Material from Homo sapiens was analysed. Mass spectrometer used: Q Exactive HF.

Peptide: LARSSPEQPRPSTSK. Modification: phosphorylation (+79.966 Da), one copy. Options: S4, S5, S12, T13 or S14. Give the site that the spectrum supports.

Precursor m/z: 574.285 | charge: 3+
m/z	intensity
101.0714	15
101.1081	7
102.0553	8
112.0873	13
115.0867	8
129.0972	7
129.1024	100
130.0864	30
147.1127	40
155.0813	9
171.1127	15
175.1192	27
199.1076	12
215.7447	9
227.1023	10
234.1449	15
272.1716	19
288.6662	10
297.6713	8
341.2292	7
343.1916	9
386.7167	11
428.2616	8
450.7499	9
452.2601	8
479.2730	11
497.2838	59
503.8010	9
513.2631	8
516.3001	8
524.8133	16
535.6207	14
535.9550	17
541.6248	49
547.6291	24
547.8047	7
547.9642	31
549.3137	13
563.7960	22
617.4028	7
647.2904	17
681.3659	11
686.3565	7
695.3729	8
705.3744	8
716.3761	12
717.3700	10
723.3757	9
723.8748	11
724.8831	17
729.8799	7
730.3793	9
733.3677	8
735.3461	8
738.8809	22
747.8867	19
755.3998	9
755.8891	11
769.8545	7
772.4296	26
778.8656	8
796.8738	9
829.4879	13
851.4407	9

Checked against b4 at 428.2616 and y11^2+ at 647.2904: S5 fits, no fit for S4. y7^2+ at 386.7167, y10^2+ at 563.7960 and y7 at 772.4296 will fit S5 but will not fit S12. S5 accounts for y7^2+ at 386.7167, y10^2+ at 563.7960 and y7 at 772.4296, which T13 cannot do. LARSS(+79.97)PEQPRPSTSK, with S5 as the site.

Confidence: strong
Annotated peaks: 129.1024 [y1-18] | 497.2838 [b5-98] | 541.6248 [p-98^3+] | 147.1127 [y1] | 130.0864 [y1-17] | 772.4296 [y7] | 563.7960 [y10^2+] | 738.8809 [b14-98^2+] | 647.2904 [y11^2+] | 234.1449 [y2] | 101.0714 [immonium Q] | 112.0873 [immonium R-17] | 479.2730 [internal-QPRP] | 386.7167 [y7^2+] | 851.4407 [b8-98] | 450.7499 [y8^2+] | 755.3998 [y7-17] | 723.3757 [b7-98] | 102.0553 [immonium E] | 735.3461 [b13-18^2+] | 428.2616 [b4] | 778.8656 [b14-18^2+] | 705.3744 [internal-PEQPRP] | 297.6713 [b6-98^2+] | 341.2292 [b3] | 101.1081 [immonium K]